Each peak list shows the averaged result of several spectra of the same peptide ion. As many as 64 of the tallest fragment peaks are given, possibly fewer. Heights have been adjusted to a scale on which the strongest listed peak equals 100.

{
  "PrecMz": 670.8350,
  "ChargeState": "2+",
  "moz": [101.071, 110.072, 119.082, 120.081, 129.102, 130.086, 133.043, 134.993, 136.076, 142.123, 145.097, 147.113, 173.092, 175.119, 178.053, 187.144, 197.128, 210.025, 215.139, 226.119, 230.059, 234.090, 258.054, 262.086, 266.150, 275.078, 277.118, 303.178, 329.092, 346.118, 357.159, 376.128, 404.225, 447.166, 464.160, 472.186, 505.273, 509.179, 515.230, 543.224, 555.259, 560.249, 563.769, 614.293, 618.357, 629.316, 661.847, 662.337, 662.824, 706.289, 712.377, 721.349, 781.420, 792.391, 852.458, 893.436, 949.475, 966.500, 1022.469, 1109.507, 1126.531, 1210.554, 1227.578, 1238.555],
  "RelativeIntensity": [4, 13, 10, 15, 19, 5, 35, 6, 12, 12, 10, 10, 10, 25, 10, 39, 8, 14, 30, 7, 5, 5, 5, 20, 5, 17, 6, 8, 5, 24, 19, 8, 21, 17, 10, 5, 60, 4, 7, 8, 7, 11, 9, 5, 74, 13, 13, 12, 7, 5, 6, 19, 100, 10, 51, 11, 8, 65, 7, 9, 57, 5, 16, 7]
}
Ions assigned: y(1) 175.119; y(2) 303.178; y(3) 404.225; y(4) 505.273; y(5) 618.357; y(6) 781.420; y(7) 852.458; y(8) 966.500; y(9) 1126.531; y(9)^2 563.769; y(10) 1227.578; y(10)^2 614.293; b(2) 215.139; b(5) 560.249; y(8)-NH3 949.475; y(9)-NH3 1109.507; y(9)-NH3^2 555.259; y(10)-NH3 1210.554; b(2)-H2O 197.128; b(3)-H2O 357.159; b(4)-NH3 472.186; b(5)-NH3 543.224; b(6)-NH3 706.289; a(2) 187.144; internal-TC(cam)-CO 234.090; internal-TC(cam) 262.086; internal-C(cam)N 275.078; internal-C(cam)NA 346.118; internal-TC(cam)N 376.128; internal-TC(cam)NA 447.166; internal-C(cam)NAY 509.179; immonium Q 101.071; immonium C(cam) 133.043; immonium Y 136.076
Candidate peptides:
1. ITC(cam)NAYLTTQR, 99%
PTMs: carbamidomethylation on C3
Chemical formula: C56H93N17O19S
Monoisotopic mass: 1339.6554 Da
Share of listed intensity explained: 73%
Order taken from the database: none

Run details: The sample was taken from Escherichia coli. Fragmentation = HCD.